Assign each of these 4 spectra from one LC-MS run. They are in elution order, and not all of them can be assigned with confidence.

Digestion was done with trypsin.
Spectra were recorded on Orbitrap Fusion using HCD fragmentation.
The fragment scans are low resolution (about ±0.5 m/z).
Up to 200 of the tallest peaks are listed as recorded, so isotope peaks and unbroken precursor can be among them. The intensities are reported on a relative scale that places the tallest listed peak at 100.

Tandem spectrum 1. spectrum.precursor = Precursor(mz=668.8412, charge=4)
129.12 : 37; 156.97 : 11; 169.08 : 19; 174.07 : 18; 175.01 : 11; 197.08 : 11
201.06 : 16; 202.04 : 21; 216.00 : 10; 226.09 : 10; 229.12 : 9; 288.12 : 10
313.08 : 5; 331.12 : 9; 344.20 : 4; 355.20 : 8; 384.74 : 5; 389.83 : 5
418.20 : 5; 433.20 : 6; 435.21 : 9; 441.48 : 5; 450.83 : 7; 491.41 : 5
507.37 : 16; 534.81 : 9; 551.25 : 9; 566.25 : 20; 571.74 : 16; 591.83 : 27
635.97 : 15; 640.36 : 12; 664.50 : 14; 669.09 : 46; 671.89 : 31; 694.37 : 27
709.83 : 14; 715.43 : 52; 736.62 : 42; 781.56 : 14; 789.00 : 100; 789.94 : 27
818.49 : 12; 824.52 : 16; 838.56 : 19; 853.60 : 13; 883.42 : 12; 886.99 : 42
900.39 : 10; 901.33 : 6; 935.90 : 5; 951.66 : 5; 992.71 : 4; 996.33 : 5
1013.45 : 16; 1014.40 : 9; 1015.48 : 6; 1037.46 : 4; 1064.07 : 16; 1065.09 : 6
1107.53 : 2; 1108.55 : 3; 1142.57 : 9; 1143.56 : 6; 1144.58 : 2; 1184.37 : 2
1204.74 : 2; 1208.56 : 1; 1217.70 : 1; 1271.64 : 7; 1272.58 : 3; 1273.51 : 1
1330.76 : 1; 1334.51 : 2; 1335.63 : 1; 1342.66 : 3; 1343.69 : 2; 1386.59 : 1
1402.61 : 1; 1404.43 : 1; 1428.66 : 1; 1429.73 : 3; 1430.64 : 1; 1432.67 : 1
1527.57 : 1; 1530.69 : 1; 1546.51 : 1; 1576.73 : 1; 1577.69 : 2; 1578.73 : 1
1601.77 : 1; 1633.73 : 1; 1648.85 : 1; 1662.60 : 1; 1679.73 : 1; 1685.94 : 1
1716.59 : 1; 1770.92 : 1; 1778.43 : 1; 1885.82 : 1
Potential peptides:
1. NSESKPKEPAFSPEEGYVKMFLR picked at isotope +2 [99%]
PTMs: none
Chemical formula: C120H184N30O37S
Theoretical neutral mass: 2669.3159 Da
Observed mass: 2671.336 Da (M+2 peak)
Annotated peaks: 288.12 -> y2, 435.21 -> y3, 566.25 -> y4, 694.37 -> y5, 1013.45 -> y8, 507.37 -> y8++, 1142.57 -> y9, 571.74 -> y9++, 1271.64 -> y10, 1770.92 -> y15, 202.04 -> b2, 331.12 -> b3, 900.39 -> b8, 450.83 -> b8++, 534.81 -> b10++, 156.97 -> y1-H2O, 313.08 -> b3-H2O, 883.42 -> b8-NH3, 174.07 -> a2, 901.33 -> b8 13C, 1143.56 -> y9 13C, 1272.58 -> y10 13C

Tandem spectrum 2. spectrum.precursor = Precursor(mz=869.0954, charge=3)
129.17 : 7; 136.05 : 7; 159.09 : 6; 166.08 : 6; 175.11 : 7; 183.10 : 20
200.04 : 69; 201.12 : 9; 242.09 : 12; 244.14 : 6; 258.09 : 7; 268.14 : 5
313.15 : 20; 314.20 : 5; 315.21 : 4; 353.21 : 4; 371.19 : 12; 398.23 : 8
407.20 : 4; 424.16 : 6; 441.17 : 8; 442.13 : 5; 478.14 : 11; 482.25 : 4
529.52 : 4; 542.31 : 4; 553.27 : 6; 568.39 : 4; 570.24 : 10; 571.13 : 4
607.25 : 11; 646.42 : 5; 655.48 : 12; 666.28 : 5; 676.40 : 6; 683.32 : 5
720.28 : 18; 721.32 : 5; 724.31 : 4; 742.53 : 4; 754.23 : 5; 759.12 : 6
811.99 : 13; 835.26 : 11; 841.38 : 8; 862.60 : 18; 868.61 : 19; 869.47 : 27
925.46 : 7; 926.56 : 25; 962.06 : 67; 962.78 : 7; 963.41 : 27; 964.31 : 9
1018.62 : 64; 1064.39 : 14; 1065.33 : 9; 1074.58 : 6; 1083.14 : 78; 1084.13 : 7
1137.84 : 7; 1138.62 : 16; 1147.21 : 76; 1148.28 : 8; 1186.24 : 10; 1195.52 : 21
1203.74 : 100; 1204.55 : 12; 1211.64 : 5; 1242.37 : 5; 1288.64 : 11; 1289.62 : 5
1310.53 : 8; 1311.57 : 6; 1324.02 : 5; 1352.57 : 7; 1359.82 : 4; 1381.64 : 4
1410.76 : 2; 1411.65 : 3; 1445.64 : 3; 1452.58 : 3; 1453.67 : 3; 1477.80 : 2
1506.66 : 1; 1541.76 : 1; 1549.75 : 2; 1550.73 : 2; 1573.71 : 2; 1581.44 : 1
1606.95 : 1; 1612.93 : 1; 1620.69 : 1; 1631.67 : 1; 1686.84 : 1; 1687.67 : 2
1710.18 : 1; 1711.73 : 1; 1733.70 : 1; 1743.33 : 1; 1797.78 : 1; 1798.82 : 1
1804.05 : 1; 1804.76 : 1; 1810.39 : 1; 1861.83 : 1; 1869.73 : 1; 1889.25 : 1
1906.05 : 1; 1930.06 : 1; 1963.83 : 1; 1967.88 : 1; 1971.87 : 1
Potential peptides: none found
Observed mass: 2604.264 Da

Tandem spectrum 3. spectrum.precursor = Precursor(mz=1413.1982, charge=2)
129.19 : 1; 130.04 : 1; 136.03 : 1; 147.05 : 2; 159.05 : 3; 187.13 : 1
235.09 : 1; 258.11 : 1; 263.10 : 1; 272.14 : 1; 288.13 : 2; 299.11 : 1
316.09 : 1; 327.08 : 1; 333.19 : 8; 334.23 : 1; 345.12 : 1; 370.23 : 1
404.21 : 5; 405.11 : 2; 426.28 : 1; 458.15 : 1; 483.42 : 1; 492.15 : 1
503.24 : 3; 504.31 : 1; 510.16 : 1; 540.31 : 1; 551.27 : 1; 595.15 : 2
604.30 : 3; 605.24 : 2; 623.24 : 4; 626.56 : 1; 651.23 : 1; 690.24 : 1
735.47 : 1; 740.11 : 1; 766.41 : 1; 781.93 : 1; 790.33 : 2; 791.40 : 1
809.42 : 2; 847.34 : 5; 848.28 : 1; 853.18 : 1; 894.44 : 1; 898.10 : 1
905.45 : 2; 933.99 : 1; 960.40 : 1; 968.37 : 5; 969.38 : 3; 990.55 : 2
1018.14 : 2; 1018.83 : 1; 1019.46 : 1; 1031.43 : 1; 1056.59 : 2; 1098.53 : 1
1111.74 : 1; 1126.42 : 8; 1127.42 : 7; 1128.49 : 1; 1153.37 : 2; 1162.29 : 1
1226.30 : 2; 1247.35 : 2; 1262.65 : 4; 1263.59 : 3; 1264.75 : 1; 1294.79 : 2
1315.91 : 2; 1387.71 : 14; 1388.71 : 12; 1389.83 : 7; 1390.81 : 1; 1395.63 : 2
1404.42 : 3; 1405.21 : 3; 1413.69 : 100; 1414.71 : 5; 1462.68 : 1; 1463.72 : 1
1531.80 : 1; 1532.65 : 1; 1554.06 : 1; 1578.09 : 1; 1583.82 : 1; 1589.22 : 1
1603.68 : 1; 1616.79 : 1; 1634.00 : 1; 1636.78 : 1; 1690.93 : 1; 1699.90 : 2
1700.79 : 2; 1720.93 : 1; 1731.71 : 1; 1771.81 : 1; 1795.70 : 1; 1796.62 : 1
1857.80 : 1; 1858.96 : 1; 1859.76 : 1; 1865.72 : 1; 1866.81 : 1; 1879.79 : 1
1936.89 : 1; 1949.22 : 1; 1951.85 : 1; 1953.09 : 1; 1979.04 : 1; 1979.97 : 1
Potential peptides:
1. YVLTGRYDSAPATDGS[-18.0106]GTALGWTVAWK [30%]
2. YVLTGRYDSAPATD[-18.0106]GSGTALGWTVAWK [30%]
3. YVLTGRYDSAPATDGSGT[-18.0106]ALGWTVAWK [25%]
4. none of these [15%]
Localization is not certain.
Observed mass: 2824.382 Da
Annotated peaks, taking the likeliest candidate: 147.05 -> y1, 333.19 -> y2, 404.21 -> y3, 503.24 -> y4, 604.30 -> y5, 790.33 -> y6, 847.34 -> y7, 960.40 -> y8, 1031.43 -> y9, 1531.80 -> y15, 766.41 -> y15++, 1699.90 -> y17, 1857.80 -> y19, 263.10 -> b2, 690.24 -> b6, 968.37 -> b8, 1126.42 -> b10, 1294.79 -> b12, 1395.63 -> b13, 1636.78 -> b16, 1865.72 -> b19, 1979.04 -> b20, 1111.74 -> b22++, 1247.35 -> b25++, 129.19 -> y1-H2O, 130.04 -> y1-NH3, 316.09 -> y2-NH3, 235.09 -> a2, 1098.53 -> a10, 1404.42 -> precursor-H2O++, 159.05 -> imm W, 405.11 -> y3 13C, 504.31 -> y4 13C, 791.40 -> y6 13C, 848.28 -> y7 13C, 969.38 -> b8 13C, 1127.42 -> b10 13C, 1532.65 -> y15 13C, 1700.79 -> y17 13C, 1858.96 -> y19 13C, 1866.81 -> b19 13C

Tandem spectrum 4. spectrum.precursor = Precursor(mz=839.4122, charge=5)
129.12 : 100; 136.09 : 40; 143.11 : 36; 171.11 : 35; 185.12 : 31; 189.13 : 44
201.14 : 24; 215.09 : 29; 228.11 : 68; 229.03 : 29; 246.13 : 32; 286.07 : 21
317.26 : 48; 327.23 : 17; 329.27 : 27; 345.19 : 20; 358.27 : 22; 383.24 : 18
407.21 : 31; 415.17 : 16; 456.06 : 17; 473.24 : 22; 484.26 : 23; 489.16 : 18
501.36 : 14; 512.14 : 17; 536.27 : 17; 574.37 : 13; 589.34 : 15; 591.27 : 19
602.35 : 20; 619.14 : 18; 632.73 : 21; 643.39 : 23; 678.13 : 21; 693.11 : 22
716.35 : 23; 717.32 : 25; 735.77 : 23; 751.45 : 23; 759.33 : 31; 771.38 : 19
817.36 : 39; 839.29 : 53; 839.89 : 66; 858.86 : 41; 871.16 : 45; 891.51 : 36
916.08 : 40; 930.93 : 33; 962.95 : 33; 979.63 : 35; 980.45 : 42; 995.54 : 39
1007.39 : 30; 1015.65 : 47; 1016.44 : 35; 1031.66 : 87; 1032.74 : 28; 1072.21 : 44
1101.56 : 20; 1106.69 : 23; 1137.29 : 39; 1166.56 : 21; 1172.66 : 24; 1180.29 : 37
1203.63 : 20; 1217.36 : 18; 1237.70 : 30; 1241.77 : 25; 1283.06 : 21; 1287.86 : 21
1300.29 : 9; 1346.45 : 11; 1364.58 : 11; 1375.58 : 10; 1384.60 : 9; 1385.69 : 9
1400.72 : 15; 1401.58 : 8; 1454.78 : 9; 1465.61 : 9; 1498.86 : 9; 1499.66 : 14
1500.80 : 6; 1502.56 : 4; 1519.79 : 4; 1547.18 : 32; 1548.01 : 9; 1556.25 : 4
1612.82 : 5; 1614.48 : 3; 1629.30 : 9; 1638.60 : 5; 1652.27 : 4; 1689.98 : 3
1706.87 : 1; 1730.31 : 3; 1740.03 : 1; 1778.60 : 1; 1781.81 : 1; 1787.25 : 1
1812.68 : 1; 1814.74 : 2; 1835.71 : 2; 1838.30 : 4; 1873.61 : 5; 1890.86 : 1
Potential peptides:
1. STGVEASIQ[+0.9840]VKPSYGLTDSEIASMIKDSMSYAEQDVKAR [65%]
2. STGVEASIQVKPSYGLTDSEIASMIKDSMSYAEQDVKAR picked at isotope +1 [25%]
A deamidated peptide is hard to tell from a heavier isotope of the unmodified one.
Observed mass: 4192.025 Da
Annotated peaks, taking the likeliest candidate: 473.24 -> y4, 716.35 -> y6, 1166.56 -> y10, 1384.60 -> y12, 693.11 -> y12++, 1499.66 -> y13, 871.16 -> y15++, 1015.65 -> y18++, 1072.21 -> y19++, 1180.29 -> y21++, 1237.70 -> y22++, 916.08 -> y25+++, 1454.78 -> y26++, 1547.18 -> y28++, 1031.66 -> y28+++, 189.13 -> b2, 345.19 -> b4, 1101.56 -> b11, 643.39 -> b13++, 171.11 -> b2-H2O, 327.23 -> b4-H2O, 1730.31 -> b33-H2O++, 717.32 -> a8, 228.11 -> y2-H2O or b3-H2O, 246.13 -> y2 or b3, 136.09 -> imm Y, 1385.69 -> y12 13C, 1500.80 -> y13 13C